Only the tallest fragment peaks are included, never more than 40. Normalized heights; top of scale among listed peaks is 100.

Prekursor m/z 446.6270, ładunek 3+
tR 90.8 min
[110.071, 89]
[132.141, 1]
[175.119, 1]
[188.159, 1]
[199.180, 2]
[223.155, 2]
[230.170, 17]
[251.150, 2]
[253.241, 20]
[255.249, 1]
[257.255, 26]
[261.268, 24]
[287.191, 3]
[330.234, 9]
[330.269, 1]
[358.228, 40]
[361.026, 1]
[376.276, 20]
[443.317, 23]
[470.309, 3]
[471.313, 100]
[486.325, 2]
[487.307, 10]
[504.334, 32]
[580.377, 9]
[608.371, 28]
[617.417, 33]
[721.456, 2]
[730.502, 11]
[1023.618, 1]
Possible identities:
#1 (tmt)-GAIHLLQK(tmt) (99%)
Mods: a TMT 6/10/11-plex tag on the N-terminus and a TMT 6/10/11-plex tag on K8
Calculated monoisotopic mass: 1336.8597 Da
Mass error: -0.4 ppm
Marked peaks:
376.276,y1
504.334,y2
617.417,y3
730.502,y4
287.191,b1
358.228,b2
471.313,b3
608.371,b4
721.456,b5
486.325,y2-H2O
487.307,y2-NH3
330.234,a2
443.317,a3
580.377,a4
223.155,internal IH-CO
251.150,internal IH
110.071,Imm-H
230.170,intact tag

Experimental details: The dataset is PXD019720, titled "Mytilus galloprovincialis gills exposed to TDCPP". Material from Mytilus galloprovincialis was analysed. Experimental condition: run type: fraction series; material: gills; mixed conditions: control, solvent control (acetone) and TDCPP 10 µg/L at 7 and 28 days; extract: high pH reversed-phase peptide fraction; fraction: fraction 7. Digest: trypsin. The instrument used was LTQ Orbitrap Elite.